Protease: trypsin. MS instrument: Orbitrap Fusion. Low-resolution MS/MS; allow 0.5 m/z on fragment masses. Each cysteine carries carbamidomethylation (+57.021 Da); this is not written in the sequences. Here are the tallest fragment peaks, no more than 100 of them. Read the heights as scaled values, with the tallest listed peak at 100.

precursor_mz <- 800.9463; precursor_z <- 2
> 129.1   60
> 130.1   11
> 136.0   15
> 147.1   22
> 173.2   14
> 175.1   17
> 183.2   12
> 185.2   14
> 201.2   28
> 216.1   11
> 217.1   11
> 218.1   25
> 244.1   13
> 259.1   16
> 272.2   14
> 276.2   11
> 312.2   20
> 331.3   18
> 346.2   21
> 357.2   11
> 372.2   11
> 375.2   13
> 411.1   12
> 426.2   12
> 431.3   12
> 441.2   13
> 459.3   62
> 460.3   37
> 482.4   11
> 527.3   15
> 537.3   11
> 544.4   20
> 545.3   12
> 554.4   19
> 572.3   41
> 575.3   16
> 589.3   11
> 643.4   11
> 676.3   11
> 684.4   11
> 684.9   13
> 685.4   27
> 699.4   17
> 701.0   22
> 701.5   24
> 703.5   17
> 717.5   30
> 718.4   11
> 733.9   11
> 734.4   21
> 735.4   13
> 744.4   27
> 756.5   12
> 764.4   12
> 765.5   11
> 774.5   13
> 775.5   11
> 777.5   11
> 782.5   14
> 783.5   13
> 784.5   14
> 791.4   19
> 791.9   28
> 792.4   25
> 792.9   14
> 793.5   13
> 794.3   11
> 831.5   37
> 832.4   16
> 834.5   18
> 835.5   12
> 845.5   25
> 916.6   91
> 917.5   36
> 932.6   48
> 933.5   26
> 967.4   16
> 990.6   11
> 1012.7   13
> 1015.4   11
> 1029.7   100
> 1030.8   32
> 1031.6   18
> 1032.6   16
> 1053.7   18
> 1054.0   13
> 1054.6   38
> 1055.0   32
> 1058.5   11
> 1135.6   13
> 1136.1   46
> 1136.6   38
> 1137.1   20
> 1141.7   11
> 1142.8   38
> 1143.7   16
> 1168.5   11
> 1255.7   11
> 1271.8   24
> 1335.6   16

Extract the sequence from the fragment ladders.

For precursor m/z 800.9463 and charge 2+: neutral mass 1599.878 Da.

With water plus a proton (19.018) as the starting point, the y ladder from the C-terminus reads:
y1 147.1: +128.1 = K/Q
y2 218.1: +71.0 = A
y3 331.3: +113.2 = L/I
y5 589.3: +258.0 = tentatively E + E
y6 717.5: +128.2 = K/Q
y7 845.5: +128.0 = K/Q
y8 916.6: +71.1 = A
y9 1029.7: +113.1 = L/I
y10 1142.8: +113.1 = L/I
y11 1271.8: +129.0 = E
From the final y ion to the whole peptide (MH+): 329.1 = a gap that this step does not resolve

We read the b series from the N-terminus, starting from a proton (1.007):
b2 201.2: +200.2 = a gap that fits A + E, or L/I + S, or T + V (order open)
b4 459.3: +258.1 = tentatively E + E
b5 572.3: +113.0 = L/I
b6 685.4: +113.1 = L/I
b7 756.5: +71.1 = A
b9 1012.7: +256.2 = tentatively K/Q + K/Q
b10 1141.7: +129.0 = E

b 201.2 plus y 1271.8 differs from the neutral mass plus two protons by 128.9 = E
b 1141.7 plus y 331.3 differs from the neutral mass plus two protons by 128.9 = E

That gives [200.2 Da]EELLA(K/Q)(K/Q)EELA(K/Q); these steps do not settle the rest. L = Leu or Ile.

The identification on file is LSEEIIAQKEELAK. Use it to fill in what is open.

LS accounts for the 200.2 gap (calc. 200.116).
Total: 1599.872 Da calculated, 1599.878 Da from the precursor.

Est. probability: 0.99
What each peak is:
* 1029.7 = y9
* 916.6 = y8
* 459.3 = b4
* 129.1 = y1-H2O
* 572.3 = b5
* 1142.8 = y10
* 917.5 = y8 M+1
* 1030.8 = y9 M+1
* 717.5 = y6
* 791.9 = p-H2O++
* 201.2 = b2
* 685.4 = b6
* 744.4 = y13++
* 218.1 = y2
* 845.5 = y7
* 1271.8 = y11
* 147.1 = y1
* 701.0 = y12++
* 544.4 = a5
* 312.2 = b3-H2O
* 554.4 = b5-H2O
* 331.3 = y3
* 1143.7 = y10 M+1
* 173.2 = a2
* 1012.7 = b9
* 441.2 = b4-H2O
* 183.2 = b2-H2O
* 756.5 = b7
* 431.3 = a4
* 1141.7 = b10
* 718.4 = y6 M+1
* 589.3 = y5